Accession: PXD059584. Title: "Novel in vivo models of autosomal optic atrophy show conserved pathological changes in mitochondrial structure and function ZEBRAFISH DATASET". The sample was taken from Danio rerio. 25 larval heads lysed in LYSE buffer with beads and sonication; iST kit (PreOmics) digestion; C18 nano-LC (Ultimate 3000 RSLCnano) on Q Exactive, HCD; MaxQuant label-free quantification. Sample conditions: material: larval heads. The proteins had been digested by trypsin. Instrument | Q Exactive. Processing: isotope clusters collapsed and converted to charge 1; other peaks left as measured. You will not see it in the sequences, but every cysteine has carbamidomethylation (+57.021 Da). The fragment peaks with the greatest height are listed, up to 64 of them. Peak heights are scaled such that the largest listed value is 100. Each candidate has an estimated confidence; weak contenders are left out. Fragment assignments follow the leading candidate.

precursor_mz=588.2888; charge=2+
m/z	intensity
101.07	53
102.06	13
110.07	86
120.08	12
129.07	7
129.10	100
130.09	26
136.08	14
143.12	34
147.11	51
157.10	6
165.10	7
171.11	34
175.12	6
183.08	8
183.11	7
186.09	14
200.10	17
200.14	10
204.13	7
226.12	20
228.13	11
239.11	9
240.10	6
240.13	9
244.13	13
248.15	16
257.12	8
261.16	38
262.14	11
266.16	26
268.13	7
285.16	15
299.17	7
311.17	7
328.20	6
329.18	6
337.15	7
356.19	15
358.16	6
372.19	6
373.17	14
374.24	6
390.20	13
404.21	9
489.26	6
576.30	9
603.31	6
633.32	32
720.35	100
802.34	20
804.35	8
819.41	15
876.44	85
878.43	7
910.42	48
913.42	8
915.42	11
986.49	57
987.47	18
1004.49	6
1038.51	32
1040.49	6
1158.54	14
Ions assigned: y1-18 = 129.10, H immonium = 110.07, y1 = 147.11, y7 = 910.42, y2 = 261.16, y8 = 1038.51, b2 = 266.16, y1-17 = 130.09, b6 = 802.34, b2-18 = 248.15, Y immonium = 136.08, y2-17 = 244.13, E immonium = 102.06, b7 = 915.42, b5^2 = 337.15, y3 = 374.24
Rank 1: HKYEDEINK
Reliability: very high
Modified residues: none
Molecular formula: C51H78N14O18
Error: +1.0 ppm
Matched intensity: 39%
Cleavages seen: 6 of 8
From protein: Keratin, type II cytoskeletal 8 isoform X1 (si:dkey-222f2.1, F1RDG4)
Neutral mass: 1174.563 Da